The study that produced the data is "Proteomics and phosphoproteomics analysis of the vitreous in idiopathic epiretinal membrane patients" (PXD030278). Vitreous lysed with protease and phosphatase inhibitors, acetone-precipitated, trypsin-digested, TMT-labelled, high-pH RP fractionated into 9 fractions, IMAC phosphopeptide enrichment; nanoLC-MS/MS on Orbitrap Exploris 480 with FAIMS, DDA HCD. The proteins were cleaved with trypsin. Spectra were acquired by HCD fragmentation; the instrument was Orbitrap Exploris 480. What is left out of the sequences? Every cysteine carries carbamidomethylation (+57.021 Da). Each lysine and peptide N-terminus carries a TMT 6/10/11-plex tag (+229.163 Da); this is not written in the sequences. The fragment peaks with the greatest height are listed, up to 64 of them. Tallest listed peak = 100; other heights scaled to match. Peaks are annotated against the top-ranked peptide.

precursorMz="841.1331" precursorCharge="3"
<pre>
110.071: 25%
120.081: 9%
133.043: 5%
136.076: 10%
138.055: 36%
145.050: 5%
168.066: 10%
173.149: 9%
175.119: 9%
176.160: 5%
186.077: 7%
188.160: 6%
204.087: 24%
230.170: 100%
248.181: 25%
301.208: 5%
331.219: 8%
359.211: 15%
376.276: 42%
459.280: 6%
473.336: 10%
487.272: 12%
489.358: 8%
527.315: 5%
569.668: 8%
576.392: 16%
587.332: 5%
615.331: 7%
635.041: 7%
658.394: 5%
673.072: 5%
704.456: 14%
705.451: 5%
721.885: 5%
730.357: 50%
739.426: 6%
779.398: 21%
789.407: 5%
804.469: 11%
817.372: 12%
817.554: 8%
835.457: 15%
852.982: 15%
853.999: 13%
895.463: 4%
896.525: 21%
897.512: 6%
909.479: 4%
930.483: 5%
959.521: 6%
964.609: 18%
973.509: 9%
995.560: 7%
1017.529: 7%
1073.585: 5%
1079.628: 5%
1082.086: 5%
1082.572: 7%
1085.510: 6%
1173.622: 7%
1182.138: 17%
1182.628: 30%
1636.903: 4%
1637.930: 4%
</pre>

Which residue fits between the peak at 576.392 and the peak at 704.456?
Observed difference: 128.064. Matching residue: glutamine (Q). Residue mass: 128.059.

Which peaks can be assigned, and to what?
imm F at 120.08 | whole tag at 230.17 | a1 at 331.22 | b1 at 359.21 | y1 at 376.28 | a2 at 459.28 | b2 at 487.27 | y2 at 489.36 | y3 at 576.39 | a3 at 587.33 | b3 at 615.33 | y4 at 704.46 | b9 2+ at 721.89 | b4 at 730.36 | b10 2+ at 779.40 | y10 2+ at 804.47 | prec-NH3 3+ at 835.46 | y12 2+ at 896.53 | b12 2+ at 909.48 | y6 at 964.61 | b13 2+ at 973.51 | y15-NH3 2+ at 1073.59 | y7 at 1079.63 | y15 2+ at 1082.09 | b8 at 1085.51

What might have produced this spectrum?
{"EQQDSPGNKDFLQSLK": "99%"}

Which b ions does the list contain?
b1, b2, b3, b4, b8, b9, b10, b12 and b13.

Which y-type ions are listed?
y1, y2, y3, y4, y6, y7, y10, y12 and y15.